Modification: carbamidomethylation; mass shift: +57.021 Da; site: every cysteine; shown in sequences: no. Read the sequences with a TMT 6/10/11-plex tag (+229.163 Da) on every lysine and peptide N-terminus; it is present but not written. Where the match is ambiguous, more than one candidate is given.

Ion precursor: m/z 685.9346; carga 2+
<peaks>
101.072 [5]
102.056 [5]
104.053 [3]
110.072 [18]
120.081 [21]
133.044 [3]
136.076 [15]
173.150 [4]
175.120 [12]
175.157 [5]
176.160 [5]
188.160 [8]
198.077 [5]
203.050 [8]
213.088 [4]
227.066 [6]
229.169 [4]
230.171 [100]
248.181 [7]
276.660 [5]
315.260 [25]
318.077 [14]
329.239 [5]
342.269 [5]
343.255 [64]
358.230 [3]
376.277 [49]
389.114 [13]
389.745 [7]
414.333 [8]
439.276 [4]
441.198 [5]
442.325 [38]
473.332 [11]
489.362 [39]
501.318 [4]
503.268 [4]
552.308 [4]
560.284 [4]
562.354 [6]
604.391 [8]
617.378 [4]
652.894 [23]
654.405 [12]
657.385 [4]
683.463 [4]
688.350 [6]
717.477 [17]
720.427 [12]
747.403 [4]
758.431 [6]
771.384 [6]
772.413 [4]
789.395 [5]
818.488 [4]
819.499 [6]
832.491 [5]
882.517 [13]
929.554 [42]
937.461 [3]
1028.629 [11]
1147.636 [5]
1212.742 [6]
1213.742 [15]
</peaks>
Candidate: IVPDLDLK
Match confidence: confident
PTMs: only the fixed ones
Precursor error: -2.9 ppm
Explained intensity: 56%
Observed mass: 1369.855 Da
Cleavage: one end was not made by the enzyme
Order taken from the database: P3-D4
Fragment assignments:
<peaks>
101.072 [5] n/a
102.056 [5] n/a
104.053 [3] n/a
110.072 [18] n/a
120.081 [21] n/a
133.044 [3] n/a
136.076 [15] n/a
173.150 [4] n/a
175.120 [12] n/a
175.157 [5] n/a
176.160 [5] n/a
188.160 [8] n/a
198.077 [5] n/a
203.050 [8] n/a
213.088 [4] PD internal
227.066 [6] n/a
229.169 [4] n/a
230.171 [100] tag ion
248.181 [7] n/a
276.660 [5] n/a
315.260 [25] a1
318.077 [14] n/a
329.239 [5] n/a
342.269 [5] n/a
343.255 [64] b1
358.230 [3] n/a
376.277 [49] y1
389.114 [13] n/a
389.745 [7] n/a
414.333 [8] a2
439.276 [4] n/a
441.198 [5] PDLD internal
442.325 [38] b2
473.332 [11] n/a
489.362 [39] y2
501.318 [4] n/a
503.268 [4] n/a
552.308 [4] n/a
560.284 [4] n/a
562.354 [6] n/a
604.391 [8] y3
617.378 [4] n/a
652.894 [23] n/a
654.405 [12] b4
657.385 [4] n/a
683.463 [4] n/a
688.350 [6] n/a
717.477 [17] y4
720.427 [12] n/a
747.403 [4] n/a
758.431 [6] n/a
771.384 [6] n/a
772.413 [4] n/a
789.395 [5] n/a
818.488 [4] n/a
819.499 [6] n/a
832.491 [5] n/a
882.517 [13] b6
929.554 [42] y6
937.461 [3] n/a
1028.629 [11] y7
1147.636 [5] n/a
1212.742 [6] n/a
1213.742 [15] n/a
</peaks>

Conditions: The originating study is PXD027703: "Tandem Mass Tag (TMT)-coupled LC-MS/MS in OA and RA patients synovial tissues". Sample origin: Homo sapiens. Recorded for this sample: run type: fraction series; material: synovial tissue; mixed groups: rheumatoid arthritis pools and osteoarthritis pools; extract: high pH reversed-phase peptide fraction. Proteins were subjected to digestion with trypsin. Instrument used: Q Exactive. Fragmentation used: HCD.